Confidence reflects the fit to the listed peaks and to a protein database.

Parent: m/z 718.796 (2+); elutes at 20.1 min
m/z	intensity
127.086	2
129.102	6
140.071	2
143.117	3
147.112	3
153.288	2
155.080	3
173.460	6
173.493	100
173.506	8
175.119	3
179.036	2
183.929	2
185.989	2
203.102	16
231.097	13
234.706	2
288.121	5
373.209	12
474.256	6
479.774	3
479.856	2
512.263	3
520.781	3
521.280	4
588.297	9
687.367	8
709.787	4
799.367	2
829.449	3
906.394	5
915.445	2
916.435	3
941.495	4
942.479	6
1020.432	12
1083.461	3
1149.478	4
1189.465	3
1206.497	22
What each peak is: 147.11 -> y1, 1020.43 -> y9, 1149.48 -> y10, 288.12 -> b3, 129.10 -> y1-H2O, 709.79 -> parent-H2O 2+
ID: TDAEDNC[Carboxymethyl]LTDPGK (prob. 0.90)
Modified residues: carboxymethylation on C7
Theoretical neutral mass: 1435.5773 Da
Intensity explained: 11%
Cleavages seen: 3 of 12
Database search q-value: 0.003
Neutral mass: 1435.577 Da
Residues the ladder does not order: T1-A3, D5-G12

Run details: Organism: Sus scrofa. Protease for the digest: trypsin. The instrument was Orbitrap Fusion.